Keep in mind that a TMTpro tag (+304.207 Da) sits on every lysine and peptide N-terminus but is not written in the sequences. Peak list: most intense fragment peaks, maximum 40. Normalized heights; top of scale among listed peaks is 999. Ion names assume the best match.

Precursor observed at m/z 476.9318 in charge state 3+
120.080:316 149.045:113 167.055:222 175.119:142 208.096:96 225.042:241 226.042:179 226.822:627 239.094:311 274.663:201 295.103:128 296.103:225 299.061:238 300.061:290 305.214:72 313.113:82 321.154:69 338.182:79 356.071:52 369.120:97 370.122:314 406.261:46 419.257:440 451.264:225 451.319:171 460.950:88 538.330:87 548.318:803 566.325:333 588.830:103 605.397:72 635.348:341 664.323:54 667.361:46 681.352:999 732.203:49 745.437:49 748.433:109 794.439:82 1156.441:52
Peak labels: {"y1 +R": 175.12, "y2 +Y": 338.18, "y3 +L": 451.26, "y4 +P": 548.32, "y4++": 274.66, "y5 +S": 635.35, "y6 +L": 748.43, "b1 +N": 419.26, "b2 +F": 566.33, "b3 +D": 681.35, "b4 +L": 794.44, "y2-NH3": 321.15, "b3-NH3": 664.32, "a2": 538.33, "imm. F": 120.08, "cleaved tag": 305.21}
Putative peptide: NFDLSPLYR
Confidence in the match: confident, 99%
Lower-ranked matches: none
Calculated mass: 1427.7734 Da
Precursor error: +0.2 ppm
Bond coverage: 8 of 8
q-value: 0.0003
Neutral mass: 1427.774 Da
Order taken from the database: none

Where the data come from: The digest was prepared with trypsin. Data were collected on Orbitrap Fusion Lumos.